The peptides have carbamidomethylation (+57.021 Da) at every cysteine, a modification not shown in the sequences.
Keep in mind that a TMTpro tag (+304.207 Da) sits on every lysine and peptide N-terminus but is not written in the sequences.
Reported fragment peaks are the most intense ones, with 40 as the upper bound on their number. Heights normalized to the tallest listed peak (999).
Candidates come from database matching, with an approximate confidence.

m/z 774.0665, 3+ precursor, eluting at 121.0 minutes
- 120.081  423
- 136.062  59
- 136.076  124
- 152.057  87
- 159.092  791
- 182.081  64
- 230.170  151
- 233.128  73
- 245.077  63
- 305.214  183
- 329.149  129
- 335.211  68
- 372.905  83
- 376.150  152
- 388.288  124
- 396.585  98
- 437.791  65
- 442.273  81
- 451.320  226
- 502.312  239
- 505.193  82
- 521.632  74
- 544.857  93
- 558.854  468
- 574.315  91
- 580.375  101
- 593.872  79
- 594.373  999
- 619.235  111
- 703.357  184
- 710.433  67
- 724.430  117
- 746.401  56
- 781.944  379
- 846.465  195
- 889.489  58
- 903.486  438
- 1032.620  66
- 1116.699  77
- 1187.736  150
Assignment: HKELAPYDENWFY, probability 99%
PTMs: only the fixed ones | Mass error: -1.9 ppm | Bonds covered: 11 of 12 | Protein: Small ribosomal subunit protein eS19 (Rps19, Q9CZX8) | Protein positions: 42-54 | Protein's organism: Mus musculus | Precursor neutral mass: 2319.178 Da | Termini: one end was not made by the enzyme | Order not shown by the fragments: P6-Y7
Marked peaks:
b5++	594.37
immonium W	159.09
b4++	558.85
b10++	903.49
immonium F	120.08
b8++	781.94
b3++	502.31
b9++	846.47
cleaved tag	305.21
internal PYD	376.15
b5	1187.74
y2	329.15
immonium Y	136.08
b7++	724.43
internal PYDEN	619.24
internal PYDE	505.19
b1	442.27
b4	1116.70
b2++	437.79
y1	182.08
internal DE	245.08

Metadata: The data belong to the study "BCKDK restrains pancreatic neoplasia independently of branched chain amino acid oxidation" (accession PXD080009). Taxon: Mus musculus. Sample details: material: pancreas tissue; extract: phosphopeptide enrichment (Fe-NTA). Protease for the digest: trypsin. Spectra were recorded on Orbitrap Fusion Lumos using HCD fragmentation.